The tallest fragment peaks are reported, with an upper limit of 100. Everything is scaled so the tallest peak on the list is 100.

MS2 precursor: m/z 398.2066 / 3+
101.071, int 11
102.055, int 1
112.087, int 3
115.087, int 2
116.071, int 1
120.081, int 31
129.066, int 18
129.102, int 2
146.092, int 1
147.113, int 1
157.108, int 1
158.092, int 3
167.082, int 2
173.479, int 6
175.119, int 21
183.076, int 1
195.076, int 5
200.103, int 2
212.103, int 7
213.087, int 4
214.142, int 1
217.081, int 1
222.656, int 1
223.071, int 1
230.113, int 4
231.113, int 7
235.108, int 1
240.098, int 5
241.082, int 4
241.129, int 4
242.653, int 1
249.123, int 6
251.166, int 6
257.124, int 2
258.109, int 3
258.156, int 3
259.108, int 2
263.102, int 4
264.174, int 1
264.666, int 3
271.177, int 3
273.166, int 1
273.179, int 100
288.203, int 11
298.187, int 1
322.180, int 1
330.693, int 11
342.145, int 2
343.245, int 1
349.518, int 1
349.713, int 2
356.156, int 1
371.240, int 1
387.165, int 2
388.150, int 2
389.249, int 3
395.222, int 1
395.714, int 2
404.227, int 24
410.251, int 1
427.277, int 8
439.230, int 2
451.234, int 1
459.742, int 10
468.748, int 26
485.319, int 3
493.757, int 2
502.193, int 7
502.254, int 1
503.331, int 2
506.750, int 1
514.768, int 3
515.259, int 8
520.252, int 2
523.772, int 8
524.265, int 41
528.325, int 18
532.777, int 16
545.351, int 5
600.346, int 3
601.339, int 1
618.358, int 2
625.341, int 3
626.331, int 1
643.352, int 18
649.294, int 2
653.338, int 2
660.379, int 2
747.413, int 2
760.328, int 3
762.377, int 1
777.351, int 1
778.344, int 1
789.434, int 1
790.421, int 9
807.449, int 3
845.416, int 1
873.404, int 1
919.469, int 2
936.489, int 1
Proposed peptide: GAQEFDTRIR
Confidence in the match: 99%
PTMs: none
Molecular formula: C50H81N17O17
Error: -1.4 ppm
Cleavages seen: 8 of 9
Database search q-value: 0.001
Source protein: Alkaline shock response membrane anchor protein AmaP (amaP, T0DC60)
Measured neutral mass: 1191.598 Da
Ions assigned:
| m/z | ion |
|---|---|
| 101.071 | a2 |
| 102.055 | immonium E |
| 112.087 | immonium R-NH3 |
| 120.081 | immonium F |
| 129.066 | b2 |
| 157.108 | y1-H2O |
| 158.092 | y1-NH3 |
| 175.119 | y1 |
| 200.103 | internal AQ |
| 214.142 | y3-NH3++ |
| 217.081 | internal DT |
| 222.656 | y3++ |
| 230.113 | internal QE-CO |
| 235.108 | internal FD-CO |
| 240.098 | b3-NH3 |
| 257.124 | b3 |
| 258.109 | internal QE |
| 258.156 | internal TR |
| 263.102 | internal FD |
| 264.174 | y4-H2O++ |
| 264.666 | y4-NH3++ |
| 271.177 | y2-NH3 |
| 273.179 | y4++ |
| 288.203 | y2 |
| 322.180 | y5-NH3++ |
| 330.693 | y5++ |
| 371.240 | internal TRI |
| 395.222 | y6-H2O++ |
| 395.714 | y6-NH3++ |
| 404.227 | y6++ |
| 427.277 | y3-NH3 |
| 459.742 | y7-H2O++ |
| 468.748 | y7++ |
| 520.252 | internal FDTR |
| 523.772 | y8-H2O++ |
| 524.265 | y8-NH3++ |
| 528.325 | y4-NH3 |
| 532.777 | y8++ |
| 545.351 | y4 |
| 643.352 | y5-NH3 |
| 660.379 | y5 |
| 789.434 | y6-H2O |
| 790.421 | y6-NH3 |
| 807.449 | y6 |
| 919.469 | y7-NH3 |
| 936.489 | y7 |

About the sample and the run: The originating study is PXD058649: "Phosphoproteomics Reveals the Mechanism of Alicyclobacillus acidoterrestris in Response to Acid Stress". The sample was obtained from Alicyclobacillus acidoterrestris. Experimental condition: material: cells; medium: AAM medium. The protease used was trypsin. Measured on Q Exactive HF (HCD).